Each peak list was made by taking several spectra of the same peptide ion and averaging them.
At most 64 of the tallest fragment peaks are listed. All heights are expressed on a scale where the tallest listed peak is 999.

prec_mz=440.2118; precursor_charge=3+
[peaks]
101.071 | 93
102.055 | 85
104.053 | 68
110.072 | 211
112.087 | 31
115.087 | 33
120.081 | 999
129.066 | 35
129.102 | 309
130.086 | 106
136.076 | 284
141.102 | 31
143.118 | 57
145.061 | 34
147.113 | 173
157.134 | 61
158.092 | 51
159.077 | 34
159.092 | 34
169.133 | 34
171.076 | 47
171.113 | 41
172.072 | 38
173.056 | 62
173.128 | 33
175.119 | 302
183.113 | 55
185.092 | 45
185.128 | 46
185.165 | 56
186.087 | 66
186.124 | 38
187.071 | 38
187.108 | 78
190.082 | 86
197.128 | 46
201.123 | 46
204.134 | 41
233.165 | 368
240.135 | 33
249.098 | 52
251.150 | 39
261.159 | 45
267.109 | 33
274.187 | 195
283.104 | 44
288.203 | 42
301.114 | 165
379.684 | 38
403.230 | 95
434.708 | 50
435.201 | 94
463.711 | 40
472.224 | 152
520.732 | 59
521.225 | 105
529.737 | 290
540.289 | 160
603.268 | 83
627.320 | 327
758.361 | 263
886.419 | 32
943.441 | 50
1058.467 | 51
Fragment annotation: 175.119 is y1, 274.187 is y2, 403.230 is y3, 540.289 is y4, 627.320 is y5, 758.361 is y6, 379.684 is y6(2+), 886.419 is y7, 943.441 is y8, 472.224 is y8(2+), 1058.467 is y9, 529.737 is y9(2+), 603.268 is y10(2+), 261.159 is b2, 158.092 is y1-NH3, 434.708 is y7-H2O(2+), 435.201 is y7-NH3(2+), 463.711 is y8-NH3(2+), 520.732 is y9-H2O(2+), 521.225 is y9-NH3(2+), 233.165 is a2, 145.061 is internal N(deam)G-CO, 173.056 is internal N(deam)G, 186.087 is internal GQ, 249.098 is internal HE-H2O, 267.109 is internal HE, 301.114 is internal N(deam)GQ, 101.071 is immonium Q, 102.055 is immonium E, 104.053 is immonium M, 110.072 is immonium H, 112.087 is immonium R-NH3, 120.081 is immonium F
Putative IDs:
#1 LFN(deam)GQMSHEVR [99%]
Modifications: deamidation on N3
Formula: C56H87N17O18S
Share of listed intensity explained: 70%

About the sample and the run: The specimen is from Escherichia coli. The data were collected using HCD fragmentation.